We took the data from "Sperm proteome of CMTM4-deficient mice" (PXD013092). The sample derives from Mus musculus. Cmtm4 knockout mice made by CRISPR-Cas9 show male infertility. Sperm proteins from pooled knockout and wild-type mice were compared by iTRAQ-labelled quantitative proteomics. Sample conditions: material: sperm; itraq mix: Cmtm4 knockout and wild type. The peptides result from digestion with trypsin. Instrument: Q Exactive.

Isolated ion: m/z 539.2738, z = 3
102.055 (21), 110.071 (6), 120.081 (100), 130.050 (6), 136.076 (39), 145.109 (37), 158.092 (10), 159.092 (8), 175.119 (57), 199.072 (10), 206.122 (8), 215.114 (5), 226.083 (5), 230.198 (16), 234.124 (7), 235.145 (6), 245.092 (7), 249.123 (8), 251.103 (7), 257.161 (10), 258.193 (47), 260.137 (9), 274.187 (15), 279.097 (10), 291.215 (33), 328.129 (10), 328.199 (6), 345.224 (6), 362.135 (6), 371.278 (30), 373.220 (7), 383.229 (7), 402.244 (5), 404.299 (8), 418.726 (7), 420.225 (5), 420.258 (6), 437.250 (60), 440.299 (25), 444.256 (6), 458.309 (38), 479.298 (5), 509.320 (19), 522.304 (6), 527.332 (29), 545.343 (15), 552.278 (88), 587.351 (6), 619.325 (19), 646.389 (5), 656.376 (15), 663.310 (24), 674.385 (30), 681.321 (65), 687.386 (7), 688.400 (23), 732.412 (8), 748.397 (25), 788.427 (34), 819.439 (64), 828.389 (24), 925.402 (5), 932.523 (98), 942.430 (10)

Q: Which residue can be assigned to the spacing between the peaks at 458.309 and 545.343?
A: Between the peaks lies a gap of 87.034, matching serine (S), for which the residue mass is 87.032.

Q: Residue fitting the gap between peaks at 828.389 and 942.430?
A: Subtraction gives 114.041, which matches the residue mass of asparagine (N) (114.043).

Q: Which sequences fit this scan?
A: [iTRAQ4plex]-LISSENFEN[Deamidated]YVR, 99%

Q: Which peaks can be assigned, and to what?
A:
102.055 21 E immonium
110.071 6 unassigned
120.081 100 F immonium
130.050 6 unassigned
136.076 39 Y immonium
145.109 37 tag ion
158.092 10 y1-NH3
159.092 8 unassigned
175.119 57 y1
199.072 10 unassigned
206.122 8 unassigned
215.114 5 unassigned
226.083 5 unassigned
230.198 16 a1
234.124 7 unassigned
235.145 6 unassigned
245.092 7 unassigned
249.123 8 unassigned
251.103 7 internal-N[Deamidated]Y-CO
257.161 10 y2-NH3
258.193 47 b1
260.137 9 unassigned
274.187 15 y2
279.097 10 internal-N[Deamidated]Y
291.215 33 unassigned
328.129 10 unassigned
328.199 6 unassigned
345.224 6 unassigned
362.135 6 unassigned
371.278 30 b2
373.220 7 unassigned
383.229 7 unassigned
402.244 5 unassigned
404.299 8 unassigned
418.726 7 unassigned
420.225 5 y3-NH3
420.258 6 unassigned
437.250 60 y3
440.299 25 b3-H2O
444.256 6 unassigned
458.309 38 b3
479.298 5 unassigned
509.320 19 unassigned
522.304 6 unassigned
527.332 29 b4-H2O
545.343 15 b4
552.278 88 y4
587.351 6 unassigned
619.325 19 unassigned
646.389 5 a5
656.376 15 b5-H2O
663.310 24 y5-H2O
674.385 30 b5
681.321 65 y5
687.386 7 unassigned
688.400 23 unassigned
732.412 8 unassigned
748.397 25 unassigned
788.427 34 b6
819.439 64 unassigned
828.389 24 y6
925.402 5 y7-NH3
932.523 98 unassigned
942.430 10 y7

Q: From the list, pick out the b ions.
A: b1, b2, b3, b4, b5 and b6.

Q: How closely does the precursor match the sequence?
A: The calculated m/z equals 539.2743; accordingly, the error equals -1.0 ppm.

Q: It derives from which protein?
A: Fatty acid-binding protein 9 (Fabp9, O08716), residues 11 to 22 (shared; other genes: 1).

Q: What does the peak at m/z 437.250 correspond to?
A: The peak at m/z 437.250 belongs to y3, i.e. the last 3 residues (YVR), charge 1+.